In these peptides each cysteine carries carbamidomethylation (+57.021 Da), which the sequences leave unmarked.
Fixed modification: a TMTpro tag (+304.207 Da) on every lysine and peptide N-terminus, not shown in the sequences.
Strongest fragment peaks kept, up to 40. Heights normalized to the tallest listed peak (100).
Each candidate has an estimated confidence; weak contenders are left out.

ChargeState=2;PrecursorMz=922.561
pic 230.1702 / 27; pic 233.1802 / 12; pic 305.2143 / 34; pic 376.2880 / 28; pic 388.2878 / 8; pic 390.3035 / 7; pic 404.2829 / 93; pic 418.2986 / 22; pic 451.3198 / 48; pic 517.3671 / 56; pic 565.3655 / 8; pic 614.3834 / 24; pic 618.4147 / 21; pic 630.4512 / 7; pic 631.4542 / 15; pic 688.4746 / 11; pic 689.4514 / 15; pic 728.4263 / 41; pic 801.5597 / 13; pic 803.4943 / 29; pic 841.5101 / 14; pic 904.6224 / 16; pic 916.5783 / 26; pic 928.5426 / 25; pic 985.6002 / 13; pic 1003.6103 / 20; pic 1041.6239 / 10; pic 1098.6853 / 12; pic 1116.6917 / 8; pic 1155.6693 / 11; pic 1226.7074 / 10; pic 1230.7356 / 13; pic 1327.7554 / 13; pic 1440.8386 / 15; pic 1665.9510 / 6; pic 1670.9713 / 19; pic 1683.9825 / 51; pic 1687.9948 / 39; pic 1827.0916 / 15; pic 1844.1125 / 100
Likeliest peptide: VLTANLSINYK
Reliability: 0.99
Calculated monoisotopic mass: 1843.1064 Da
Cleavages seen: 10 of 10
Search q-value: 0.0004
From protein: Acyl-coenzyme A thioesterase THEM4 (THEM4, A0A9F2N6E3)
Peak identities: 305.2143 whole tag | 376.2880 a(1) | 404.2829 b(1) | 451.3198 y(1) | 517.3671 b(2) | 614.3834 y(2) | 618.4147 b(3) | 689.4514 b(4) | 728.4263 y(3) | 803.4943 b(5) | 841.5101 y(4) | 916.5783 b(6) | 928.5426 y(5) | 985.6002 b(7)-H2O | 1003.6103 b(7) | 1041.6239 y(6) | 1098.6853 b(8)-H2O | 1116.6917 b(8) | 1155.6693 y(7) | 1226.7074 y(8) | 1230.7356 b(9) | 1327.7554 y(9) | 1440.8386 y(10) | 1844.1125 p

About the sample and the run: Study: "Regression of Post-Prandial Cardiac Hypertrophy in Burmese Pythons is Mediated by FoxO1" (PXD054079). The sample was obtained from Python bivittatus. Digestion protease: trypsin. Spectra from Q Exactive HF-X. Fragment peaks have been charge-reduced to 1+ wherever their charge could be determined.